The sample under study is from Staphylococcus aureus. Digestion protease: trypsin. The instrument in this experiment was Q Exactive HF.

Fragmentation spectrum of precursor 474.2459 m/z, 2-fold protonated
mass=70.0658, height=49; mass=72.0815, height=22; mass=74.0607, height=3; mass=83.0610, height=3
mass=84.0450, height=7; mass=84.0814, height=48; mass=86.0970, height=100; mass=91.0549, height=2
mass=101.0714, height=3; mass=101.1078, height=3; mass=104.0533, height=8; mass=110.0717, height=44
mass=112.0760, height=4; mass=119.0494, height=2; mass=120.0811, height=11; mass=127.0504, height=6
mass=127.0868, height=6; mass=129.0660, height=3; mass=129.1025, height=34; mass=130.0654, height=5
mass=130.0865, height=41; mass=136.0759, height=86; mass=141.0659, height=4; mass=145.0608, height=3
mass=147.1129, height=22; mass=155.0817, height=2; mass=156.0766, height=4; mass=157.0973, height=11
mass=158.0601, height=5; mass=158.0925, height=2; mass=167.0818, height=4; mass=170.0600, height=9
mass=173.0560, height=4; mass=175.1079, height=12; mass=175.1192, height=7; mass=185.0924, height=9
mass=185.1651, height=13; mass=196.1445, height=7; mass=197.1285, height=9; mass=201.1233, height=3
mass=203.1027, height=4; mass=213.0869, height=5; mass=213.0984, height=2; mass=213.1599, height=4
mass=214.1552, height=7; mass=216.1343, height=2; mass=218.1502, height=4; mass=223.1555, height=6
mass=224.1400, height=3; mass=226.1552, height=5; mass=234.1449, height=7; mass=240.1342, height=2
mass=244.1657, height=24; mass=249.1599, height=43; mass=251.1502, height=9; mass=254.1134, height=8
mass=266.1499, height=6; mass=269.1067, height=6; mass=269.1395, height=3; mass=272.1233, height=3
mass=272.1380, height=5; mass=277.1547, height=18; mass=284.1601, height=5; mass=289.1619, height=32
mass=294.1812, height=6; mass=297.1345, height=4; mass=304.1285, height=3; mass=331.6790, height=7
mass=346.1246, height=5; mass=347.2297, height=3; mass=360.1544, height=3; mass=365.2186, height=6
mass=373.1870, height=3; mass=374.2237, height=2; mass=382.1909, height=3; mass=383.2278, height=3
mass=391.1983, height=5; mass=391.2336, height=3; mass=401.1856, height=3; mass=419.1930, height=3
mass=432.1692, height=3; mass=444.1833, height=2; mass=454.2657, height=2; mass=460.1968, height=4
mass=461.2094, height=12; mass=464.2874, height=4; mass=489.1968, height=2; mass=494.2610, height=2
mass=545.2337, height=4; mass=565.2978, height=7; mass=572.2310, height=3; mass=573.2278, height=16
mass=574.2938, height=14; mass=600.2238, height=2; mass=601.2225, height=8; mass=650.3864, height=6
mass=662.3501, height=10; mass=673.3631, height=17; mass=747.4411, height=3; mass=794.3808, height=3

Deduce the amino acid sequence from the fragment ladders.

Precursor m/z 474.2459, charge 2+, neutral mass 946.477 Da.

Starting from water plus a proton (19.018), the y series reads from the C-terminus:
y1 147.1129: +128.0951 = K
y2 244.1657: +97.0528 = P
y3 391.2336: +147.0679 = F
y5 565.2978: +174.0642 = possibly S + S
y6 662.3501: +97.0523 = P
End of the y ladder to MH+: 285.13 = perhaps E + R, or V + W (order unknown)

Result: [285.13]P[174.0642]FPK, incomplete where a mass is shown.

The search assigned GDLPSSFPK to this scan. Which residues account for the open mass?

GDL accounts for the 285.13 gap (calc. 285.132).
SS accounts for the 174.0642 gap (calc. 174.064).
The whole peptide comes to 946.476 Da, against 946.477 measured.

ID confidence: 0.99
Identified fragments:
70.0658  P immonium
84.0814  K-NH3 immonium
86.0970  L/I immonium
101.1078  K immonium
120.0811  F immonium
129.1025  y1-H2O
130.0865  y1-NH3
145.0608  a2
147.1129  y1
173.0560  b2
226.1552  y2-H2O
244.1657  y2
254.1134  internal PSS-H2O
272.1233  internal PSS
331.6790  y6^2
391.2336  y3
419.1930  internal PSSF
565.2978  y5
662.3501  y6